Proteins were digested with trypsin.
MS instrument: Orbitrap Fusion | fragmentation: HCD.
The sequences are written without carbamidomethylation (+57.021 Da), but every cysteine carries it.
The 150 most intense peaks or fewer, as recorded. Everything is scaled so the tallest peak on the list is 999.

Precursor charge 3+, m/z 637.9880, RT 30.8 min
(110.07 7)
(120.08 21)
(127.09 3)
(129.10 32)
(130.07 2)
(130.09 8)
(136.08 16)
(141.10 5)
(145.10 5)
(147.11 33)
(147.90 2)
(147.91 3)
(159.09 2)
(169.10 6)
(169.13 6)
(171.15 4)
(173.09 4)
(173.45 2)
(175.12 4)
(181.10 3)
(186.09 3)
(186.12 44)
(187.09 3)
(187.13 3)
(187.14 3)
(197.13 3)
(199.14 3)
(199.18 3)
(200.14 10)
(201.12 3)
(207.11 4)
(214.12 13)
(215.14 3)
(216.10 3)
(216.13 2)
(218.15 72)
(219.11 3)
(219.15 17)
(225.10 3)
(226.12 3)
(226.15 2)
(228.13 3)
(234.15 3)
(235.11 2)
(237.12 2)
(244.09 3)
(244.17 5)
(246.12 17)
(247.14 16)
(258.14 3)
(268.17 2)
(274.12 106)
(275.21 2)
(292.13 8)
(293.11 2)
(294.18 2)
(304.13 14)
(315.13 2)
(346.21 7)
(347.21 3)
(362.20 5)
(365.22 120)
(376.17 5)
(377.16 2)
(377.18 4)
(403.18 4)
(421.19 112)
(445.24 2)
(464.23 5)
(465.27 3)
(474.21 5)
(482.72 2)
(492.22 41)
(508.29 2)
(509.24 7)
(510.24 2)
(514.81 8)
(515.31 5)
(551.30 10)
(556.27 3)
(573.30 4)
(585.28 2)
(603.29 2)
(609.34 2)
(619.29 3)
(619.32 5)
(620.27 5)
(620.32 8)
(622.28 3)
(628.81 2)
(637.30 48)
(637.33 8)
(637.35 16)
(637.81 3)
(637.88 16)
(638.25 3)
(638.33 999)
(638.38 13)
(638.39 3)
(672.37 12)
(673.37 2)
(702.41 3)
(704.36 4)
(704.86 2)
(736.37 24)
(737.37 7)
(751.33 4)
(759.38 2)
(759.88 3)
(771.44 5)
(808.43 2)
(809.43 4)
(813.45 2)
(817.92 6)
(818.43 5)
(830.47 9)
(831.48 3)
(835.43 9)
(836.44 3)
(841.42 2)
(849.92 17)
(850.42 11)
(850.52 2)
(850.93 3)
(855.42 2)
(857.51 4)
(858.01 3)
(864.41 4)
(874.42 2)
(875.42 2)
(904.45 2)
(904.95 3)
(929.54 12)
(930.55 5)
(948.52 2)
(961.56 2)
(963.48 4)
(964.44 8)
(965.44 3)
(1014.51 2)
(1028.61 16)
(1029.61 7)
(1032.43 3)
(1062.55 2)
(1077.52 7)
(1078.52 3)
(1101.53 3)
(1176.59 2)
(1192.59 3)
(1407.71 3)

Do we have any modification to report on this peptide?
Yes. Modification entry: oxidation on M13.

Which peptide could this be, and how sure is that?
NVYQSKDELVVQM(+15.99)SQK
Estimated confidence: 0.99

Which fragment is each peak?
y1-H2O: 129.10
y1-NH3: 130.09
immonium Y: 136.08
y1: 147.11
y3-NH3^2: 173.09
a2: 186.12
a2 M+1: 187.13
b2: 214.12
y2-NH3: 258.14
y3: 362.20
b3: 377.18
y4-CH4SO: 445.24
b8^2: 482.72
y4: 509.24
y4 M+1: 510.24
y5-CH4SO: 573.30
y5-H2O: 619.29
y5-NH3: 620.27
y6-CH4SO: 672.37
y6-CH4SO M+1: 673.37
y12^2: 704.36
y12^2 M+1: 704.86
y6: 736.37
y6 M+1: 737.37
y13-H2O^2: 759.38
y13-NH3^2: 759.88
y7-CH4SO: 771.44
y14-CH4SO^2: 817.92
y14-CH4SO^2 M+1: 818.43
y7: 835.43
y7 M+1: 836.44
y14^2: 849.92
y14^2 M+1: 850.42
y14^2 M+2: 850.93
b15-H2O^2: 874.42
y8: 948.52
b8: 964.44
b8 M+1: 965.44
b9: 1077.52
b9 M+1: 1078.52
b10: 1176.59
y10: 1192.59
y12: 1407.71

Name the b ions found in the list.
b2, b3, b8, b9 and b10.

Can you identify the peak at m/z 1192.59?
The peak at m/z 1192.59 comes from y10, that is, the last 10 residues (DELVVQMSQK), charge 1+.

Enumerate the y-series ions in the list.
y1, y3, y4, y6, y7, y8, y10, y12 and y14.